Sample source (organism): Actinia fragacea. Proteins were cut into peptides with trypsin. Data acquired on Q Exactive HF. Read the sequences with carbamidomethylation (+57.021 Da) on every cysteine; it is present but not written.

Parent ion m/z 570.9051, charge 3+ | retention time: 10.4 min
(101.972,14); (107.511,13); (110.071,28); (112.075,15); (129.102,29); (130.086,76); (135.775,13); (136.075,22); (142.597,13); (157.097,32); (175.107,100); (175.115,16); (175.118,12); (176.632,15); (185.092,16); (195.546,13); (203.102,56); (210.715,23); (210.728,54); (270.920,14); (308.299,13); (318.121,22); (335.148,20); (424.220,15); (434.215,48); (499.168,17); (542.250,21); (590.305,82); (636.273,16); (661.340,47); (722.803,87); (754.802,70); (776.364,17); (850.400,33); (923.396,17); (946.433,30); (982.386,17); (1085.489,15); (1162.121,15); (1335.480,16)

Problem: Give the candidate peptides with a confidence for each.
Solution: TTSCNHSM[+15.9949]DAGVVCR
Confidence: 0.99
Other contenders: none in contention

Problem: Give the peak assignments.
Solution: 175.118 y1, 335.148 y2, 434.215 y3, 590.305 y5, 661.340 y6, 776.364 y7, 923.396 y8, 754.802 y13++, 203.102 b2, 318.121 y2-NH3, 946.433 y9-CH4SO, 722.803 y13-CH4SO++, 185.092 b2-H2O, 175.107 a2, 129.102 internal-GV-CO, 157.097 internal-GV, 499.168 internal-SCNH, 110.071 immonium H

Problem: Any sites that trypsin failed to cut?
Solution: Missed cleavages: none.